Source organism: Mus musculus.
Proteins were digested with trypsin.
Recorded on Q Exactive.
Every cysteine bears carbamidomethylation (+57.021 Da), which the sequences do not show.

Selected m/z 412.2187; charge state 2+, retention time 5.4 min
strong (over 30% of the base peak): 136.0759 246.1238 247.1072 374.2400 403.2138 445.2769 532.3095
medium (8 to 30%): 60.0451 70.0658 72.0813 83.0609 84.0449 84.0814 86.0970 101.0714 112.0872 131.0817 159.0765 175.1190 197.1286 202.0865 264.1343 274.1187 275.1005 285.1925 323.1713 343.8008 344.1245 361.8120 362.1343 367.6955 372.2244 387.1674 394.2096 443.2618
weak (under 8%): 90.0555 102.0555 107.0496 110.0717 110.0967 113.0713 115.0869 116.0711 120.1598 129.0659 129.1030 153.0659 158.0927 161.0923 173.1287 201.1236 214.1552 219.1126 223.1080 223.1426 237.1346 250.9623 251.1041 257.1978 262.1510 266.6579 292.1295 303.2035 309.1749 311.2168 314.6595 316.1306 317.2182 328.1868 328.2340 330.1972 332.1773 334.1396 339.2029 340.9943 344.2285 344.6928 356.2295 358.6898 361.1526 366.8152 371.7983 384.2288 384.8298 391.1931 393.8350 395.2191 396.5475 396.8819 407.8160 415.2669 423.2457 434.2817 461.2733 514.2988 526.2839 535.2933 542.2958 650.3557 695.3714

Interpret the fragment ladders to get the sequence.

With m/z 412.2187 and charge 2+, the precursor has a neutral mass of 822.423 Da.

With water plus a proton (19.018) as the starting point, the y ladder from the C-terminus reads:
y1 90.0555: +71.0377 = A
y2 161.0923: +71.0368 = A
y3 317.2182: +156.1259 = K(+28.03)
y4 374.2400: +57.0218 = G
y5 445.2769: +71.0369 = A
y6 532.3095: +87.0326 = S
y7 695.3714: +163.0619 = Y
Taking the last y ion from MH+ leaves 128.06 = Q

So the match is QYSAGK[Dimethyl]AA, and its mass works out to 822.424 Da.

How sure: strong
Fragment matches: 60.0451 (imm. S) | 84.0449 (imm. Q-NH3) | 90.0555 (y1) | 101.0714 (a1) | 129.0659 (int. AG) | 131.0817 (int. SA-CO) | 136.0759 (imm. Y) | 159.0765 (int. SA) | 161.0923 (y2) | 214.1552 (int. GK[Dimethyl]) | 223.1080 (int. YS-CO) | 223.1426 (y5^2) | 251.1041 (int. YS) | 264.1343 (a2) | 266.6579 (y6^2) | 274.1187 (b2-H2O) | 275.1005 (b2-NH3) | 285.1925 (int. AGK[Dimethyl]) | 292.1295 (b2) | 317.2182 (y3) | 323.1713 (b6-H2O^2) | 332.1773 (b6^2) | 356.2295 (y4-H2O) | 358.6898 (b7-H2O^2) | 361.1526 (b3-H2O) | 362.1343 (b3-NH3) | 367.6955 (b7^2) | 372.2244 (int. SAGK[Dimethyl]) | 374.2400 (y4) | 403.2138 (precursor-H2O^2) | 445.2769 (y5) | 514.2988 (y6-H2O) | 532.3095 (y6) | 695.3714 (y7)